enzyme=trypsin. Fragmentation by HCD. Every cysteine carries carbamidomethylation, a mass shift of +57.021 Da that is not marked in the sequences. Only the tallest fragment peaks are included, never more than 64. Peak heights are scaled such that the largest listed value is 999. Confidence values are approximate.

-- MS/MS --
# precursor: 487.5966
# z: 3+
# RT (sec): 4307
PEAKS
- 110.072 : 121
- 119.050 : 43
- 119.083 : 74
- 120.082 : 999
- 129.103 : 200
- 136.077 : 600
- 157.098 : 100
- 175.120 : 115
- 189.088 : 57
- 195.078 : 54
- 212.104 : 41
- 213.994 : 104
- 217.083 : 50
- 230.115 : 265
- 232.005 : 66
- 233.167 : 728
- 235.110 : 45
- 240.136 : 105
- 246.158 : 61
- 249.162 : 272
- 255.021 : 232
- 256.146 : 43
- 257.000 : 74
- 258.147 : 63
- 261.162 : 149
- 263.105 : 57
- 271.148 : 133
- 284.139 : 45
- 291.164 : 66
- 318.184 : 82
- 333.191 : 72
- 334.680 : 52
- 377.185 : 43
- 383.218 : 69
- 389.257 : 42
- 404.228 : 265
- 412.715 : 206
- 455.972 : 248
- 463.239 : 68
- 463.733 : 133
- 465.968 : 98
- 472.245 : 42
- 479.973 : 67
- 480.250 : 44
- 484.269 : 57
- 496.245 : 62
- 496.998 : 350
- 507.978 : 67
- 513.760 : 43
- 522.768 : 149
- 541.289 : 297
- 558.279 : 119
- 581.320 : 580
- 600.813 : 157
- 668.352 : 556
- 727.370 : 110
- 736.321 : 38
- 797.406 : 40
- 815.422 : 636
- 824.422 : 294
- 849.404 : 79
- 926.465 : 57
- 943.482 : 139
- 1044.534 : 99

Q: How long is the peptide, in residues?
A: 13 residues in total.

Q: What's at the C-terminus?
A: R, arginine.

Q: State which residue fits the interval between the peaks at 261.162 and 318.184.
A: Here the gap is 57.022, a match for glycine (G) with its residue mass of 57.021.

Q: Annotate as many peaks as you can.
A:
175.120: y1+
246.158: y2+
383.218: y3+
484.269: y4+
581.320: y5+
291.164: y5++
668.352: y6+
334.680: y6++
815.422: y7+
943.482: y8+
472.245: y8++
1044.534: y9+
522.768: y9++
600.813: y11++
261.162: b2+
318.184: b3+
797.406: y7-H2O+
463.239: y8-H2O++
463.733: y8-NH3++
513.760: y9-H2O++
233.167: a2+
129.103: internal GV-CO
157.098: internal GV
212.104: internal TQ-H2O
230.115: internal TQ
235.110: internal FS
240.136: internal GVT-H2O
258.147: internal GVT
377.185: internal TQF
110.072: immonium H
120.082: immonium F

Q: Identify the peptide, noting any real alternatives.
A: {"FLGVTQFSPTHAR": "99%"}

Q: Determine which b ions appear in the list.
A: b2 and b3.

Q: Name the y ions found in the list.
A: y1, y2, y3, y4, y5, y6, y7, y8, y9 and y11.

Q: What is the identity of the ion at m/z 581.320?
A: m/z 581.320 is y5+: the last 5 residues (PTHAR), charge 1+.